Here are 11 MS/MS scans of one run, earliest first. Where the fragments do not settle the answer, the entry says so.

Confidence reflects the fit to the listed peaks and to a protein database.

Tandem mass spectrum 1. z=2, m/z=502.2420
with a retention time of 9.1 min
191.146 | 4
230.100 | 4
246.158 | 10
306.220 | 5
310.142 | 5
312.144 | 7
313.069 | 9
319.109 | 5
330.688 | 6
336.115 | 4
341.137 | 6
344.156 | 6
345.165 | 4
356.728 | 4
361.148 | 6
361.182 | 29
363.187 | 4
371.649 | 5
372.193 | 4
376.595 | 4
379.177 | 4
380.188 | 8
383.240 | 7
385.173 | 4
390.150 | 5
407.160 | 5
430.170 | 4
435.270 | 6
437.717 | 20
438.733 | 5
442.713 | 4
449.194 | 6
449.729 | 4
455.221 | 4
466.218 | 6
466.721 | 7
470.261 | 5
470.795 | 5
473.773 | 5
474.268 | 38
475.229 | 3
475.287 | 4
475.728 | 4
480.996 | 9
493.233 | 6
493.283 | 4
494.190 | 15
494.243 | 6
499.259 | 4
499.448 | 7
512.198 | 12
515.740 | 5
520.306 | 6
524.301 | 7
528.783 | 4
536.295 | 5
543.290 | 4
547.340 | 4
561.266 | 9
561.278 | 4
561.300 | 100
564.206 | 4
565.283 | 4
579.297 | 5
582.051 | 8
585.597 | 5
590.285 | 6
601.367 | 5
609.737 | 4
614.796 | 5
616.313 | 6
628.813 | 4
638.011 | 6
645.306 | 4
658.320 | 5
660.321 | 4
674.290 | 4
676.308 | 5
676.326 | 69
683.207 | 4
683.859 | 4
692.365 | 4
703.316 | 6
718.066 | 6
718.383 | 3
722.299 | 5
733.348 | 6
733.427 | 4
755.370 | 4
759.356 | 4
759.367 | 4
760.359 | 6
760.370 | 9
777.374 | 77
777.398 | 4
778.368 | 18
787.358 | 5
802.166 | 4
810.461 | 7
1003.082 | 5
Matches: {"EPTDSLDAR": 0.99}
Peak assignments: {"246.158": "y2", "361.182": "y3", "474.268": "y4", "561.300": "y5", "676.326": "y6", "777.374": "y7", "437.717": "y8²⁺", "344.156": "y3-NH3", "543.290": "y5-H2O", "658.320": "y6-H2O", "759.367": "y7-H2O", "380.188": "y7-H2O²⁺", "310.142": "b3-H2O", "512.198": "b5-H2O", "493.233": "precursor-H2O²⁺"}

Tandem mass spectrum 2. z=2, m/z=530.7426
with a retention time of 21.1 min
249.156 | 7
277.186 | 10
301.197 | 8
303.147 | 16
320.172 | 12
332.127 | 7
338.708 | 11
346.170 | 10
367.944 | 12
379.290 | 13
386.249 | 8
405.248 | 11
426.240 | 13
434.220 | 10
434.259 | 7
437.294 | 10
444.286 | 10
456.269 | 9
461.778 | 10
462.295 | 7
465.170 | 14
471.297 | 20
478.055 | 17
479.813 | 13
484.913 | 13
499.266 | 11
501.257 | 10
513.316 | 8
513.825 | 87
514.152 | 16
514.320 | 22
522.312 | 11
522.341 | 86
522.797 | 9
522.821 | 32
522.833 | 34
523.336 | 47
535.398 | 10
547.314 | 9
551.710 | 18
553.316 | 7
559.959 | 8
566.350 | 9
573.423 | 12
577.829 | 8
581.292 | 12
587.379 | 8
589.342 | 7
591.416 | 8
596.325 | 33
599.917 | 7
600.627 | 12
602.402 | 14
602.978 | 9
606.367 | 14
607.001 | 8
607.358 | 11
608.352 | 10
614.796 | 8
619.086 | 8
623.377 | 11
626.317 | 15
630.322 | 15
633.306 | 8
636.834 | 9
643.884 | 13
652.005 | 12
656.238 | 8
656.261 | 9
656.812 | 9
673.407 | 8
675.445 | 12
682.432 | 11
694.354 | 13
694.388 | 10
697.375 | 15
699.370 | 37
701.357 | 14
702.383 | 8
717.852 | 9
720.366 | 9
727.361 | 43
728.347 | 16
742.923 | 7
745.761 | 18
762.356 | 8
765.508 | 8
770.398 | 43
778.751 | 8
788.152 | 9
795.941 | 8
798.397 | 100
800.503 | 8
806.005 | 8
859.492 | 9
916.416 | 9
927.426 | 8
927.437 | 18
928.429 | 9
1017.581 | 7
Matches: {"YRLYMAED": 0.85, "other": 0.15}
Peak assignments: {"465.170": "y4", "320.172": "b2", "596.325": "b4", "727.361": "b5", "798.397": "b6", "927.437": "b7", "303.147": "b2-NH3", "699.370": "a5", "770.398": "a6"}

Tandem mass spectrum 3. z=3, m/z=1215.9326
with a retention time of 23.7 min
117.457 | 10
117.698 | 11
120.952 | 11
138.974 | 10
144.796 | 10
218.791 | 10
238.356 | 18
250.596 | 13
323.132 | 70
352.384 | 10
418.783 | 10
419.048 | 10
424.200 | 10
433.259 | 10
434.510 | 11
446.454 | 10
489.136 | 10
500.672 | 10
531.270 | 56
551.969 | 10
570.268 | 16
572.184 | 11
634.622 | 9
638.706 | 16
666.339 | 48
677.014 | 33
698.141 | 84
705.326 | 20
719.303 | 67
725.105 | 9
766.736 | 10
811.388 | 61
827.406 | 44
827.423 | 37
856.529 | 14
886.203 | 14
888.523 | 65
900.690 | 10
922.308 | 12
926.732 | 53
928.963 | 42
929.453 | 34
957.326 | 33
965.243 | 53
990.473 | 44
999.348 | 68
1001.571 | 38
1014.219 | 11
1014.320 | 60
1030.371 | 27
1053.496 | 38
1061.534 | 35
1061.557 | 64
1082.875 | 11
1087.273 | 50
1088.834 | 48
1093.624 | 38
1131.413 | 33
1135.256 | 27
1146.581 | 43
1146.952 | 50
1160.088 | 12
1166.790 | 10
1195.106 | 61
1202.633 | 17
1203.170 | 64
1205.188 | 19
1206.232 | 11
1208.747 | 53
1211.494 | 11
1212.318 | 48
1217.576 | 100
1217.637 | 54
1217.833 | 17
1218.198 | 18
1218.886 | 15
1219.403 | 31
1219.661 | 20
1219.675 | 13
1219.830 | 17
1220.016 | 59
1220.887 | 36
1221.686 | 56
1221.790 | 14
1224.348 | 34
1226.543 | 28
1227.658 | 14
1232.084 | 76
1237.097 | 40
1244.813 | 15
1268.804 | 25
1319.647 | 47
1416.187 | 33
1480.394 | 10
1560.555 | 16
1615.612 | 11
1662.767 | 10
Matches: unidentified

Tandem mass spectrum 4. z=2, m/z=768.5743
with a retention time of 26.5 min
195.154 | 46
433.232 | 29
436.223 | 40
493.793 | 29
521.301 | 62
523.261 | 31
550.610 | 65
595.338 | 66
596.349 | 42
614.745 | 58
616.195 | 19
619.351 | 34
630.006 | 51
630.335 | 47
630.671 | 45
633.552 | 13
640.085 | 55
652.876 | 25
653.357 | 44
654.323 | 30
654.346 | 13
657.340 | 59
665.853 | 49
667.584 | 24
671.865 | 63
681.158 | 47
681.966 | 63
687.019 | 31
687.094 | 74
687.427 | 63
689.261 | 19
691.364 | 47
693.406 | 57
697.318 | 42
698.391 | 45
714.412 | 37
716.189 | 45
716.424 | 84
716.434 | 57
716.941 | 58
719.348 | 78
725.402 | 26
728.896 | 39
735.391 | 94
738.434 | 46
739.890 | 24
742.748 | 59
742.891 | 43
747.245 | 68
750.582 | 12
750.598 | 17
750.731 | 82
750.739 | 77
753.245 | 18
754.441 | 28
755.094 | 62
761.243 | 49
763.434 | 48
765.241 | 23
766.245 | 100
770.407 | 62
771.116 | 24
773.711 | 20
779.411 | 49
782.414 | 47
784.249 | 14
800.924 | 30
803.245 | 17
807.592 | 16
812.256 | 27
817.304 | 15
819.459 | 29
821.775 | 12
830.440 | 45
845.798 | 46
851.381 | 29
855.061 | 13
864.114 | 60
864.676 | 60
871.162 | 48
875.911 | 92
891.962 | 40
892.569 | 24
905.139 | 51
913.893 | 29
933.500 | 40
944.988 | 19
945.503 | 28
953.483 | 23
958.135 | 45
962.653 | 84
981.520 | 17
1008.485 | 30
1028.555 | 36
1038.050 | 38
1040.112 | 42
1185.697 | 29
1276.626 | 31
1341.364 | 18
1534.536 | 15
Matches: not identified

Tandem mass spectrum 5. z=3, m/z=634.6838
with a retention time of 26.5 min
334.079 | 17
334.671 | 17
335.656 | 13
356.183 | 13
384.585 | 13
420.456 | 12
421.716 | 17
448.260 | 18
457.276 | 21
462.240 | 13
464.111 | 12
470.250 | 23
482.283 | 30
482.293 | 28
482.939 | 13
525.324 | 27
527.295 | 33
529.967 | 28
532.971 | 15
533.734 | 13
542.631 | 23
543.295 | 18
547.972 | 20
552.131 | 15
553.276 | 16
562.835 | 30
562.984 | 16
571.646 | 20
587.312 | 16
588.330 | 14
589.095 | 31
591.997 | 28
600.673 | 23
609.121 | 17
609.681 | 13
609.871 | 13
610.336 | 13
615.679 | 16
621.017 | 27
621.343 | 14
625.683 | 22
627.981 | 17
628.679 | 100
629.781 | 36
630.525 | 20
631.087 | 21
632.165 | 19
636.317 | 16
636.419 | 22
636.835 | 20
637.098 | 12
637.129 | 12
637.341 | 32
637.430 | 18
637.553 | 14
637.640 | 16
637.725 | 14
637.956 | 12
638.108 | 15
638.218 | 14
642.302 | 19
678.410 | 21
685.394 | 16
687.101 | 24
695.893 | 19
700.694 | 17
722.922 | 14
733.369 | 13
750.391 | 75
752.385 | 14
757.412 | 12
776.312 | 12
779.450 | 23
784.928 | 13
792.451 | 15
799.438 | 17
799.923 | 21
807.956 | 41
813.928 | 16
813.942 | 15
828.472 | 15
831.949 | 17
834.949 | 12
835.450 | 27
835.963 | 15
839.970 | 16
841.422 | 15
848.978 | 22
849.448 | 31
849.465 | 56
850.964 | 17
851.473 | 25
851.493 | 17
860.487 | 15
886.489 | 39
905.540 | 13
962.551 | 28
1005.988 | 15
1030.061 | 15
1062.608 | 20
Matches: unknown

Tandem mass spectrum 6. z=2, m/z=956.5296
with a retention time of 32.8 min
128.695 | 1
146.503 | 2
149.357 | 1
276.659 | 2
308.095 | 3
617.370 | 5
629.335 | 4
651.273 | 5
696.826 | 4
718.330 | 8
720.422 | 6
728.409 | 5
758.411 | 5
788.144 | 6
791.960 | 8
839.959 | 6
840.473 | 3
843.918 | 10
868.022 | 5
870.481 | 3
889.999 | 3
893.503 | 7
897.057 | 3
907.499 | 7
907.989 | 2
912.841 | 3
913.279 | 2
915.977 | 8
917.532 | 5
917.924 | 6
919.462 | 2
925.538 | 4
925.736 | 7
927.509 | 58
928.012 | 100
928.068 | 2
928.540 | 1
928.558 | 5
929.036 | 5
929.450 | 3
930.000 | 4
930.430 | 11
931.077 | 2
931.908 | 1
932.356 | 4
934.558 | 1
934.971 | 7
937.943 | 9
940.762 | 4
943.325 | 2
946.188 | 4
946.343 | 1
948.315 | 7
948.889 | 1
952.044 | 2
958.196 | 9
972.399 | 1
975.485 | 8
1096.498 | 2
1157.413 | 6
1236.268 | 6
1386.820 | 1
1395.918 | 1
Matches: not identified

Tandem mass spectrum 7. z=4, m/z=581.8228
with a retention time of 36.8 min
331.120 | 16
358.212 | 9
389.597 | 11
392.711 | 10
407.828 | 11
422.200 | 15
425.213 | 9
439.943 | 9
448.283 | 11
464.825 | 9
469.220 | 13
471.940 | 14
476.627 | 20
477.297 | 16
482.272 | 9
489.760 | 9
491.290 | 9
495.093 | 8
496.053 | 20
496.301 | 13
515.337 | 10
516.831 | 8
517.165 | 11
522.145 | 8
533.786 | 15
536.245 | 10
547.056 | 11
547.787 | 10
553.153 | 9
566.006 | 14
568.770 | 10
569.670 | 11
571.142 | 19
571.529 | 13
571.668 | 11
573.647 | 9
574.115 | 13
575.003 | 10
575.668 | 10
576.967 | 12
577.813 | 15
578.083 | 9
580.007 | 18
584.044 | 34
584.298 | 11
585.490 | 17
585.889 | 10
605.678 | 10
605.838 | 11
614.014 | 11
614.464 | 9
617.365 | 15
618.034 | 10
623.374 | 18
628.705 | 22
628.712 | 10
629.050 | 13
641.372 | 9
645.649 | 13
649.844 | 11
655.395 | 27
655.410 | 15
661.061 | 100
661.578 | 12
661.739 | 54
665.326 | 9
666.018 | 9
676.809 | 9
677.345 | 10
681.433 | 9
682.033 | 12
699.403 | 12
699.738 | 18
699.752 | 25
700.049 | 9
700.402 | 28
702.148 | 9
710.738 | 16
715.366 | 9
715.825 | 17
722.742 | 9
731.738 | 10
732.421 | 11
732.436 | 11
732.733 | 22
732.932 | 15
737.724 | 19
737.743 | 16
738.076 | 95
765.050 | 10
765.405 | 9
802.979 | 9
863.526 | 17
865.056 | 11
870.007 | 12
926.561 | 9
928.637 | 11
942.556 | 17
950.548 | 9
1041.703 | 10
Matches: {"[+42.0106]-ADDPSAADRNVEIWKIKKLI": 0.95}
Peak assignments: {"614.464": "y5", "928.637": "y7", "464.825": "y7²⁺", "1041.703": "y8", "585.889": "y9²⁺", "863.526": "y14²⁺", "942.556": "y16²⁺", "628.705": "y16³⁺", "661.061": "y17³⁺", "699.403": "y18³⁺", "737.743": "y19³⁺", "731.738": "b19³⁺", "699.738": "y18³⁺+i"}

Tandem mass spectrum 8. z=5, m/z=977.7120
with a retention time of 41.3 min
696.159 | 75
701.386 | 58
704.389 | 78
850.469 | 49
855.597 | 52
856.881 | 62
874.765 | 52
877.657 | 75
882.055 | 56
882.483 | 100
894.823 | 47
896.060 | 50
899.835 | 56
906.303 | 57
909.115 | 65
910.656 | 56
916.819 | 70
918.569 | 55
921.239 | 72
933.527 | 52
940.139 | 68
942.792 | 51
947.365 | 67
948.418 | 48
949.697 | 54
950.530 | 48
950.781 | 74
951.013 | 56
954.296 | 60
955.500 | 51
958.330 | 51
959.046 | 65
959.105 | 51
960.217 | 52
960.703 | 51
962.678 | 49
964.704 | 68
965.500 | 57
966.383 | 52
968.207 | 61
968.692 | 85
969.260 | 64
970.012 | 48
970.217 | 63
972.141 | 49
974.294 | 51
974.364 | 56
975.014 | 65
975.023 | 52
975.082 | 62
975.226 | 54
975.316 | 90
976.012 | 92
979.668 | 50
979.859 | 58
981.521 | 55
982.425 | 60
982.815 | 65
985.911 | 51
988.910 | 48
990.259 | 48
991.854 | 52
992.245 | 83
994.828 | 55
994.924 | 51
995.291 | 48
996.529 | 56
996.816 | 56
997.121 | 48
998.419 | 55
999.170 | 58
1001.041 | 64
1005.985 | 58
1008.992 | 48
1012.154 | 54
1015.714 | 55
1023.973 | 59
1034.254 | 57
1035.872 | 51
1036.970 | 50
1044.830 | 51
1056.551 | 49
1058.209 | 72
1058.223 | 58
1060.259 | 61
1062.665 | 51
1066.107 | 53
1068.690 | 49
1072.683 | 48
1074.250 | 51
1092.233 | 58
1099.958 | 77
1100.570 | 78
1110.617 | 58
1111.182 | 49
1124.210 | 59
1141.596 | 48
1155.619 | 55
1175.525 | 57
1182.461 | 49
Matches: not identified

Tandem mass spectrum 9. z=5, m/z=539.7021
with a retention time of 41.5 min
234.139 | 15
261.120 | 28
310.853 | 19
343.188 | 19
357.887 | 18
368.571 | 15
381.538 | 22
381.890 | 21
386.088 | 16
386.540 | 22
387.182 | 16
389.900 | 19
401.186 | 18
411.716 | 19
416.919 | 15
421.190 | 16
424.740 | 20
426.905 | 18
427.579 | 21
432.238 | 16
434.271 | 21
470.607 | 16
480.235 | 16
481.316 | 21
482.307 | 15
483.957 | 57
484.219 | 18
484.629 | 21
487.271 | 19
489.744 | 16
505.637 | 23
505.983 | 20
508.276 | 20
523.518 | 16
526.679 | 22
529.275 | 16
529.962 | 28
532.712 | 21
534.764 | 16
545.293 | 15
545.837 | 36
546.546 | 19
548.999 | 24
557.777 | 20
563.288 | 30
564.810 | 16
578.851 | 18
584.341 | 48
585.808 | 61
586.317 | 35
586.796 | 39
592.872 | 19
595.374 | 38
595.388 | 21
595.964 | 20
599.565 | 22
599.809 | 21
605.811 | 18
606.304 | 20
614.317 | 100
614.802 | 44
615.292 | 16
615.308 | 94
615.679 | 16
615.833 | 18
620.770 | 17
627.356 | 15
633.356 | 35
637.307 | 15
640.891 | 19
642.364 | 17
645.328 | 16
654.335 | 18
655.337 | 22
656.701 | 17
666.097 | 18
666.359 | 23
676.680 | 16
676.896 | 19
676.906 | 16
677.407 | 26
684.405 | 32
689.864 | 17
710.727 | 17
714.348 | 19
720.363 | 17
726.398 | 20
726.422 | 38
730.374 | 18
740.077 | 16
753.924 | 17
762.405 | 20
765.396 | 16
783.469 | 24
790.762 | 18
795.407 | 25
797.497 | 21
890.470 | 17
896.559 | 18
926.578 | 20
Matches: {"QPGSQRKPPPDGPYVEVVRTVLKF": 0.90}
Peak assignments: {"481.316": "y8²⁺", "545.837": "y9²⁺", "595.374": "y10²⁺", "676.896": "y11²⁺", "483.957": "y12³⁺", "654.335": "b6", "637.307": "b6-NH3", "765.396": "b7-NH3", "585.808": "b11-H2O²⁺", "614.317": "b12-H2O²⁺", "614.802": "b12-NH3²⁺"}

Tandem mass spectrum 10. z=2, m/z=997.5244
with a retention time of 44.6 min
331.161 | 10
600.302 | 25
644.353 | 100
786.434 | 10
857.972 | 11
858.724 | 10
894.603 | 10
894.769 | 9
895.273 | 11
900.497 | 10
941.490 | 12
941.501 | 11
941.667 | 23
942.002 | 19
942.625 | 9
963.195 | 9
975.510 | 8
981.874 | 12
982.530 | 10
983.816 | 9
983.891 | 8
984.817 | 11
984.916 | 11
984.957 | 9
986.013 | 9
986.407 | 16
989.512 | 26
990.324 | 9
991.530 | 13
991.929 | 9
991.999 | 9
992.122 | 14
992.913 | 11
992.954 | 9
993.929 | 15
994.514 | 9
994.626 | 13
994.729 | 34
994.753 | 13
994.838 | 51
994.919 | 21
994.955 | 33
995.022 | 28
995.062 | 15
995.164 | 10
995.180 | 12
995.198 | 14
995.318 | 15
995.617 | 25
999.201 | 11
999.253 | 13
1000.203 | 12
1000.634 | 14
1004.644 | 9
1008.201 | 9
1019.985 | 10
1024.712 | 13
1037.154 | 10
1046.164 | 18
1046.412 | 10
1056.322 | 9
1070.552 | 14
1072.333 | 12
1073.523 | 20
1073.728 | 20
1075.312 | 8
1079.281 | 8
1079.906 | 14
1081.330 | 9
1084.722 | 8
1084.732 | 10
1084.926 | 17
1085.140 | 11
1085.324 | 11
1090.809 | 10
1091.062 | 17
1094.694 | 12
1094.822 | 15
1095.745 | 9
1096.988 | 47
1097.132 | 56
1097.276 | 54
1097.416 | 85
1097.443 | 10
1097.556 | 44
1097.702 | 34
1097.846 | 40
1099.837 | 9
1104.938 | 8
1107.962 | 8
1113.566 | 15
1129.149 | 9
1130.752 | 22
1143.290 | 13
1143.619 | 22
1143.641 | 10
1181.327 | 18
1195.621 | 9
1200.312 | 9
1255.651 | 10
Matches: not identified

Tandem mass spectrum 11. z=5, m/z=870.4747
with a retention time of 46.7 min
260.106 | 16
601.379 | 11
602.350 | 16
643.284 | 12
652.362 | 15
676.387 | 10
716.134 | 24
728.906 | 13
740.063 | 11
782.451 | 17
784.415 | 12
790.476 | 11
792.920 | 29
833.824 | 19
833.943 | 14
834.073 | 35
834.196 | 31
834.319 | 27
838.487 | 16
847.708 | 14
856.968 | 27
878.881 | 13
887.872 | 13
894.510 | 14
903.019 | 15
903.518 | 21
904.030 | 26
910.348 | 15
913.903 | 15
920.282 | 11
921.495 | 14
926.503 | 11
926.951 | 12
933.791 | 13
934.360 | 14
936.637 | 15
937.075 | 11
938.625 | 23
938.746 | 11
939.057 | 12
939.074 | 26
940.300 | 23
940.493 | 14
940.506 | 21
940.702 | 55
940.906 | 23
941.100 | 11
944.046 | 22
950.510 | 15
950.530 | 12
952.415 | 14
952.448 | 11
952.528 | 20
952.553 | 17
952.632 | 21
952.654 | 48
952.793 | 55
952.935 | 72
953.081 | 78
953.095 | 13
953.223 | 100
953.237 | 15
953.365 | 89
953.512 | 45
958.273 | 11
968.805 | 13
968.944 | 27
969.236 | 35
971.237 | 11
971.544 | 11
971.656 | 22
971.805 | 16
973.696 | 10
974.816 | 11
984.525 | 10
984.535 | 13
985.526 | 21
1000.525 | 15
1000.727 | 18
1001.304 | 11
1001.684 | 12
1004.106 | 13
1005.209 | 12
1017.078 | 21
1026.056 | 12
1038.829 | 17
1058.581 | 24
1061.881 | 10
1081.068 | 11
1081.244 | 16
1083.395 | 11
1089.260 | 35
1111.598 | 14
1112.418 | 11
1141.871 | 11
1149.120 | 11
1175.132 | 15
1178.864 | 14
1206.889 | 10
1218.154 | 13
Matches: unknown

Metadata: Sampled organism(s): Mus musculus. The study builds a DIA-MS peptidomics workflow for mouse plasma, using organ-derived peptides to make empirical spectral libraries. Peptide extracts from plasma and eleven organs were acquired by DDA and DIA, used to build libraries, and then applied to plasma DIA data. Recorded for this sample: material: liver; extract: endogenous peptide extract. Protease: none. Data were collected on timsTOF HT.